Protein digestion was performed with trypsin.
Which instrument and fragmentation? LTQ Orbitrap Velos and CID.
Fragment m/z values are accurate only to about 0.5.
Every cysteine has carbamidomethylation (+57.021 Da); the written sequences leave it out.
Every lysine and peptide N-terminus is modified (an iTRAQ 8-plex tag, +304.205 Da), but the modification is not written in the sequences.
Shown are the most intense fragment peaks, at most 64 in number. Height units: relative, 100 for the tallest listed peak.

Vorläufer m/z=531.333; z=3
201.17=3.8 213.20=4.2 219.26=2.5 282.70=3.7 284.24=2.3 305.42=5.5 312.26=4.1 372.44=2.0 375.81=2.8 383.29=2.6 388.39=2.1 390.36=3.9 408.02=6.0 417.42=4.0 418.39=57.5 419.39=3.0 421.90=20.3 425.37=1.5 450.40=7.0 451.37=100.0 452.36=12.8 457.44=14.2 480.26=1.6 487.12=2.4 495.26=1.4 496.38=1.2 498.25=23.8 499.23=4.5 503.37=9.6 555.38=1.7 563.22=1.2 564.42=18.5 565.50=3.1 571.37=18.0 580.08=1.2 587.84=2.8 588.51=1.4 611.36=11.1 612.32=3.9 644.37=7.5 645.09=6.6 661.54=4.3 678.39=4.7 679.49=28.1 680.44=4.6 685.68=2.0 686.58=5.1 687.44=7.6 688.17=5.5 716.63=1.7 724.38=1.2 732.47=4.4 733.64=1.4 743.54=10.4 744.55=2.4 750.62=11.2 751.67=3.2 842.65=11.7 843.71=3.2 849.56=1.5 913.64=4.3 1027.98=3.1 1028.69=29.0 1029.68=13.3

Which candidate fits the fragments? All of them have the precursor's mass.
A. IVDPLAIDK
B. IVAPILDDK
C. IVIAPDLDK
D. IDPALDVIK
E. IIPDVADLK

Candidate E. Ion matches (b and y): 8 for A, 5 for B, 5 for C, 6 for D and 14 for E.

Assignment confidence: very strong
Fragment annotation:
- y4 2+, 375.81
- a1, 390.36
- b1, 418.39
- b1 M+1, 419.39
- b5 2+, 421.90
- y1, 451.37
- y1 M+1, 452.36
- b6 2+, 457.44
- a2, 503.37
- y2, 564.42
- y2 M+1, 565.50
- b8 2+, 571.37
- y8 2+, 587.84
- y3-H2O, 661.54
- y3, 679.49
- y3 M+1, 680.44
- b4, 743.54
- b4 M+1, 744.55
- y4, 750.62
- y4 M+1, 751.67
- b5, 842.65
- b5 M+1, 843.71
- b6, 913.64
- b7, 1028.69
- b7 M+1, 1029.68